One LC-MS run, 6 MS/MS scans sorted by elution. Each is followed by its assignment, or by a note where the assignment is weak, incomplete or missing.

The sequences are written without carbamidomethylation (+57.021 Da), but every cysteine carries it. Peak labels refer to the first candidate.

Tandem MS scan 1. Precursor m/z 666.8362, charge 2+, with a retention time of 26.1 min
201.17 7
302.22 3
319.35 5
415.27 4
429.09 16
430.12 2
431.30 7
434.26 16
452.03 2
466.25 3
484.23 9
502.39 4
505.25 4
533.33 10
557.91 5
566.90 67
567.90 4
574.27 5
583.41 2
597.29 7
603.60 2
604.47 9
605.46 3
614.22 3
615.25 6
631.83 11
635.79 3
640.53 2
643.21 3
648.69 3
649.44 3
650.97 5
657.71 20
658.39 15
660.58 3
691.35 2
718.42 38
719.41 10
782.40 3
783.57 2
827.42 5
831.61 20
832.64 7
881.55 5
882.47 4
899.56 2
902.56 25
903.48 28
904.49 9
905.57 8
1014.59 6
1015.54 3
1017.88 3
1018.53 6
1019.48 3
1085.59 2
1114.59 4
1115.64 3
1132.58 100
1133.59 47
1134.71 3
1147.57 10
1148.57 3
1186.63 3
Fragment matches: 319.35 is y3+ +ATK | 434.26 is y4+ +D | 533.33 is y5+ +V | 604.47 is y6+ +A | 718.42 is y7+ +N | 831.61 is y8+ +L | 902.56 is y9+ +A | 1132.58 is y11+ +N(deam)D | 566.90 is y11++ | 201.17 is b2+ +SI | 431.30 is b4+ +N(deam)D | 502.39 is b5+ +A | 615.25 is b6+ +L | 899.56 is b9+ +NAV | 1014.59 is b10+ +D | 1085.59 is b11+ +A | 1186.63 is b12+ +T | 302.22 is y3-NH3+ | 1114.59 is y11-H2O+ | 484.23 is b5-H2O+ | 597.29 is b6-H2O+ | 782.40 is b8-H2O+ | 881.55 is b9-H2O+ | 657.71 is parent-H2O++ | 605.46 is y6+ isotope | 719.41 is y7+ isotope | 832.64 is y8+ isotope | 1015.54 is b10+ isotope | 1133.59 is y11+ isotope
Peptide: SIN(deam)DALNAVDATK - more likely than not, 80%
Observed mass: 1331.658 Da

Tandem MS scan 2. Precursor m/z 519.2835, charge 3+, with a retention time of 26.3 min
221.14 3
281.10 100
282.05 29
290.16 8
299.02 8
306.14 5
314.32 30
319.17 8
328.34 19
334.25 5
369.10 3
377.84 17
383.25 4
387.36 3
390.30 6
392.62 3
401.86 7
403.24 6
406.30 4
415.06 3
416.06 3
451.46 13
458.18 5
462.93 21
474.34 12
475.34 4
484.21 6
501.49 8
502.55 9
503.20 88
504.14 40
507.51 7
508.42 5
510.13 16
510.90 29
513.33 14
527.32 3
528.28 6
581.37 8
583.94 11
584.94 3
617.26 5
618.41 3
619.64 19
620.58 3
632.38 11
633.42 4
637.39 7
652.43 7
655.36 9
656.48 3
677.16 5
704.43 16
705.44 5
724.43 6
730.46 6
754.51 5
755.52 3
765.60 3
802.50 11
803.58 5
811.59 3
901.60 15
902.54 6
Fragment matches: 319.17 is y3+ +N(deam)GK | 390.30 is y4+ +A | 503.20 is y5+ +L | 632.38 is y6+ +E | 802.50 is y8+ +GI | 401.86 is y8++ | 901.60 is y9+ +V | 451.46 is y9++ | 655.36 is b6+ | 328.34 is b6++ | 754.51 is b7+ +V | 377.84 is b7++ | 811.59 is b8+ +G | 406.30 is b8++ | 462.93 is b9++ +I | 527.32 is b10++ +E | 583.94 is b11++ +L | 619.64 is b12++ +A | 637.39 is b6-H2O+ | 513.33 is parent-H2O+++ | 504.14 is y5+ isotope | 633.42 is y6+ isotope | 656.48 is b6+ isotope | 755.52 is b7+ isotope | 803.58 is y8+ isotope | 902.54 is y9+ isotope
Peptide: SEKNPVVGIELAN(deam)GK - highly likely, 95%
PTMs: deamidation on N13; Share of listed intensity explained: 48%; Observed mass: 1554.829 Da

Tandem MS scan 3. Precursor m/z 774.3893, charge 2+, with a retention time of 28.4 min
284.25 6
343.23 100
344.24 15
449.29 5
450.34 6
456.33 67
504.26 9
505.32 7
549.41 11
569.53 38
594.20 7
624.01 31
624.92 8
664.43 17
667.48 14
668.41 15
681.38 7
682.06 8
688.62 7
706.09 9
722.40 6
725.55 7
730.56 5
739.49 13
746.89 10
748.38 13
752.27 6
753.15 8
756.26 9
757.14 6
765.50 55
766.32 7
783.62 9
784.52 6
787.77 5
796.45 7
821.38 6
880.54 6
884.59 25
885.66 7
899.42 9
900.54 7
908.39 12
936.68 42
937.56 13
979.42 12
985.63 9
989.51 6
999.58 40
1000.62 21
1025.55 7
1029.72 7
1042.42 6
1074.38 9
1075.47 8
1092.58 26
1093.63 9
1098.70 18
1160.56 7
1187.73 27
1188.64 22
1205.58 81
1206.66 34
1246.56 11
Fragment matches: 343.23 is y3+ +PAR | 456.33 is y4+ +I | 569.53 is y5+ +I | 668.41 is y6+ +V | 783.62 is y7+ +D | 884.59 is y8+ +T | 999.58 is y9+ +D | 1098.70 is y10+ +V | 450.34 is b4+ | 549.41 is b5+ +V | 880.54 is b8+ +DTD | 979.42 is b9+ +V | 1092.58 is b10+ +I | 1205.58 is b11+ +I | 748.38 is b7-NH3+ | 1187.73 is b11-H2O+ | 664.43 is b6+ or y12++ | 765.50 is parent-H2O++ | 784.52 is y7+ isotope | 885.66 is y8+ isotope | 1000.62 is y9+ isotope | 1093.63 is b10+ isotope | 1206.66 is b11+ isotope
Peptide: YGNN(deam)VDTDVIIPAR - about even, 55% or YGN(deam)NVDTDVIIPAR - about even, 40%
Observed mass: 1546.764 Da

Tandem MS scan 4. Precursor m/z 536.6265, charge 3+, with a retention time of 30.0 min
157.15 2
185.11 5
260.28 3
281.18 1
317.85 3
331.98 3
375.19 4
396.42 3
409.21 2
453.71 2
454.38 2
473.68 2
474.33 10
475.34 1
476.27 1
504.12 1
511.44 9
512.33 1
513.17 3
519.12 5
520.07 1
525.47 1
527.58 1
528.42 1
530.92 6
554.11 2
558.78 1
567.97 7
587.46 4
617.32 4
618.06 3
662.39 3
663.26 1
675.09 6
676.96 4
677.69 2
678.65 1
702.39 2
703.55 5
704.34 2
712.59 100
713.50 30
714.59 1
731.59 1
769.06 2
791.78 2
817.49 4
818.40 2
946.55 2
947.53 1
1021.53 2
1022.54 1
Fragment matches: 260.28 is y2+ +LK | 375.19 is y3+ +D | 474.33 is y4+ +V | 587.46 is y5+ +L | 702.39 is y6+ +D | 817.49 is y7+ +N(deam) | 946.55 is y8+ +E | 676.96 is y12++ | 712.59 is y13++ +A | 769.06 is y14++ +L | 185.11 is b2+ +AL | 662.39 is b7+ | 331.98 is b7++ | 396.42 is b8++ +E | 453.71 is b9++ +N(deam) | 1021.53 is b10+ +D | 511.44 is b10++ | 567.97 is b11++ +L | 617.32 is b12++ +V | 675.09 is b13++ +D | 703.55 is y13-H2O++ | 157.15 is a2+ | 475.34 is y4+ isotope | 663.26 is b7+ isotope | 818.40 is y7+ isotope | 947.53 is y8+ isotope | 1022.54 is b10+ isotope
Peptide: ALAAHVVEN(deam)DLVDLK - almost certain, 99%
PTMs: deamidation on N9; Share of listed intensity explained: 72%; Observed mass: 1606.858 Da

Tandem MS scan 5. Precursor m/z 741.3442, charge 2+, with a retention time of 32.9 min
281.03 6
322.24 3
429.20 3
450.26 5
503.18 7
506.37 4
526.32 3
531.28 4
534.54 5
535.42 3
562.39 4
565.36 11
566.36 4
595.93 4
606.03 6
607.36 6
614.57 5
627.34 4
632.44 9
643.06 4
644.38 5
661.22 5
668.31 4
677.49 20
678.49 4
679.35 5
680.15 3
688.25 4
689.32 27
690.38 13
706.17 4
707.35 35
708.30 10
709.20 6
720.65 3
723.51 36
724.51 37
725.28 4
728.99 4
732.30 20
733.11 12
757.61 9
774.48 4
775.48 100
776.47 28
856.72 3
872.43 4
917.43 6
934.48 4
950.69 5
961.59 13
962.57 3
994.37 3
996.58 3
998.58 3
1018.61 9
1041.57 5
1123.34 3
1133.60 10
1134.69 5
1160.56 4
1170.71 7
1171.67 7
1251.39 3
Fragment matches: 322.24 is y2+ +FR | 450.26 is y3+ +Q | 565.36 is y4+ +D | 775.48 is y6+ +PI | 961.59 is y7+ +W | 1018.61 is y8+ +G | 1133.60 is y9+ +N(deam) | 595.93 is y10++ +G | 677.49 is y11++ +Y | 707.35 is b7+ | 917.43 is b9+ +PI | 1160.56 is b11+ +DQ | 503.18 is b6-H2O+ | 689.32 is b7-H2O+ | 679.35 is a7+ | 732.30 is parent-H2O++ | 566.36 is y4+ isotope | 690.38 is b7-H2O+ isotope | 708.30 is b7+ isotope | 776.47 is y6+ isotope | 962.57 is y7+ isotope | 1134.69 is y9+ isotope
Peptide: GAYGN(deam)GWPIDQFR - almost certain, 99%
PTMs: deamidation on N5; Share of listed intensity explained: 57%; Observed mass: 1480.674 Da

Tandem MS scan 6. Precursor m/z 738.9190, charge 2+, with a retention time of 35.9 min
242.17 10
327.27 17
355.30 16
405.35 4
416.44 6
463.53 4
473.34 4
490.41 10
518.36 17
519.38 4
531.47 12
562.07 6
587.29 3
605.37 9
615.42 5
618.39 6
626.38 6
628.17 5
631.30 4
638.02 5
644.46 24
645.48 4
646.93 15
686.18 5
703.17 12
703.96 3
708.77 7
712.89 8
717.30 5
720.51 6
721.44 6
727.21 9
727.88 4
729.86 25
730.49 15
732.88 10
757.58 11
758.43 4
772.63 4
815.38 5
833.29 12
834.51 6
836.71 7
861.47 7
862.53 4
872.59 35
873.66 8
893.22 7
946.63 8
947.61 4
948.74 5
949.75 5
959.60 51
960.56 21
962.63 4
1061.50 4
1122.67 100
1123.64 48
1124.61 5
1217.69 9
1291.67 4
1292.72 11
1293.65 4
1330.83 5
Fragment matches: 416.44 is y4+ | 531.47 is y5+ +D | 644.46 is y6+ +I | 757.58 is y7+ +I | 872.59 is y8+ +N(deam) | 959.60 is y9+ +S | 1122.67 is y10+ +Y | 618.39 is y11++ +I | 1292.72 is y12+ +G | 646.93 is y12++ | 242.17 is b3+ +ALG | 355.30 is b4+ +I | 518.36 is b5+ +Y | 605.37 is b6+ +S | 720.51 is b7+ +N(deam) | 946.63 is b9+ +II | 1061.50 is b10+ +D | 1217.69 is b12+ +GV | 1330.83 is b13+ +L | 626.38 is y6-H2O+ | 587.29 is b6-H2O+ | 327.27 is a4+ | 490.41 is a5+ | 729.86 is parent-H2O++ | 519.38 is b5+ isotope | 645.48 is y6+ isotope | 758.43 is y7+ isotope | 873.66 is y8+ isotope | 947.61 is b9+ isotope | 960.56 is y9+ isotope | 1123.64 is y10+ isotope | 1293.65 is y12+ isotope
Peptide: ALGIYSN(deam)IIDGVLK - almost certain, 99%
PTMs: deamidation on N7; Share of listed intensity explained: 72%; Observed mass: 1475.823 Da

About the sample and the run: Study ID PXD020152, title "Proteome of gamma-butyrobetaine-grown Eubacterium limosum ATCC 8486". The sample comes from Eubacterium limosum. Conditions of this sample: strain: ATCC 8486; genome: CP019962.1; material: cells; treatment: gamma-butyrobetaine as growth substrate; dose: 50 mM; medium: defined anaerobic low salt medium. Protease for the digest: trypsin. Recorded on Orbitrap Fusion. Low-resolution MS/MS; allow 0.5 m/z on fragment masses.